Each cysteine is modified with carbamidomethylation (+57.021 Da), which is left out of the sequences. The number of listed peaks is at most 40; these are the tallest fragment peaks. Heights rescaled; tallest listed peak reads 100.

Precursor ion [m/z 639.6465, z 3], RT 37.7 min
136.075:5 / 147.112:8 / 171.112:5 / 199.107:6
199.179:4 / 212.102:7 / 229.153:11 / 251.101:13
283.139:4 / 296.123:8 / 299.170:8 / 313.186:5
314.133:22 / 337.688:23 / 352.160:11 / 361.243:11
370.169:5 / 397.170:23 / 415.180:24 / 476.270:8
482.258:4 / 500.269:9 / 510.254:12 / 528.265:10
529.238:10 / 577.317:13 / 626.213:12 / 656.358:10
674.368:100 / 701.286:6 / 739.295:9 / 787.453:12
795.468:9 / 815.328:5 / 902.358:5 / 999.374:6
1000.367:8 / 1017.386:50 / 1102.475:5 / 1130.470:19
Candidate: DYLHGDNSDIIPTDTIK [firm]
Modifications: none; Formula: C83H129N21O31; Calculated monoisotopic mass: 1915.9163 Da; Precursor mass error: +0.7 ppm
Matched peaks: y1 +K at 147.112 | y3 +TI at 361.243 | y4 +D at 476.270 | y5 +T at 577.317 | y6 +P at 674.368 | y6++ at 337.688 | y7 +I at 787.453 | b4 at 529.238 | b6 +GD at 701.286 | b7 +N at 815.328 | b8 +S at 902.358 | b9 +D at 1017.386 | b10 +I at 1130.470 | y6-H2O at 656.358 | b9-H2O at 999.374 | b9-NH3 at 1000.367 | a2 at 251.101 | a10 at 1102.475 | int(PT-CO) at 171.112 | int(PT) at 199.107 | int(PTD-H2O) at 296.123 | int(PTD) at 314.133 | int(PTDT) at 415.180 | int(PTDTI) at 528.265 | immonium Y at 136.075

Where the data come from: Digest: trypsin. Acquired with HCD fragmentation.